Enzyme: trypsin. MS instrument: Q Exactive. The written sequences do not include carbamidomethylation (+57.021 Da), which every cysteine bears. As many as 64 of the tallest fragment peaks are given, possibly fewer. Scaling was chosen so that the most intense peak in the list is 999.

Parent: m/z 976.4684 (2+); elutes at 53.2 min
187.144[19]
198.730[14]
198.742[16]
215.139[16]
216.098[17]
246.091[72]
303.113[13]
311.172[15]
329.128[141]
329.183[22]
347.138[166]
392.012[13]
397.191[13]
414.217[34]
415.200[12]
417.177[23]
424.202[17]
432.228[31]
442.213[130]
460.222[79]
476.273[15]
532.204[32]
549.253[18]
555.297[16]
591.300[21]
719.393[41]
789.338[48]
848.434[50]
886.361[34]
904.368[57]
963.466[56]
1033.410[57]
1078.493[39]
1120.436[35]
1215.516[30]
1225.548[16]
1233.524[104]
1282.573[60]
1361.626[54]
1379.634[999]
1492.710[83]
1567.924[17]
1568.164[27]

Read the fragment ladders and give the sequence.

A precursor at m/z 976.4684 with charge 2+ means a neutral mass of 1950.922 Da.

Reading from the C-terminal end, the y series starts at water plus a proton (19.018):
y 476.273: +457.255 = a gap of unknown composition
y 591.300: +115.027 = D
y 719.393: +128.093 = K
y 848.434: +129.041 = E
y 963.466: +115.032 = D
y 1078.493: +115.027 = D
y 1225.548: +147.055 = F
y 1282.573: +57.025 = G
y 1379.634: +97.061 = P
y 1492.710: +113.076 = L/I
From the last y ion to the whole peptide (MH+): 459.22 = a gap of unknown composition

b fragments, read from the N-terminus, starting with one proton (1.007):
b2 246.091: +245.084 = a mass that would fit M + N
b3 347.138: +101.047 = T
b4 460.222: +113.084 = L/I
b 1361.626: +901.404 = a gap of unknown composition

Result: [gap 245.084]TLLPGFDDEKD[gap 457.255], incomplete where a mass is shown. Read L as L or I.

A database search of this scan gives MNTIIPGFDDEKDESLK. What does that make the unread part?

MN weighs 245.083, for the gap of 245.084.
ESLK weighs 457.254, for the gap of 457.255.
Whole peptide: calculated 1950.924 Da, measured 1950.922.

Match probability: 99%
Ion assignments: 476.273 y4, 591.300 y5, 719.393 y6, 848.434 y7, 963.466 y8, 1078.493 y9, 1225.548 y10, 1282.573 y11, 1379.634 y12, 1492.710 y13, 246.091 b2, 347.138 b3, 460.222 b4, 1361.626 b12, 329.128 b3-H2O, 442.213 b4-H2O, 555.297 b5-H2O, 432.228 a4, 187.144 int TI-CO, 215.139 int TI, 216.098 int NT, 311.172 int NTI-H2O, 329.183 int NTI, 417.177 int PGFD, 532.204 int PGFDD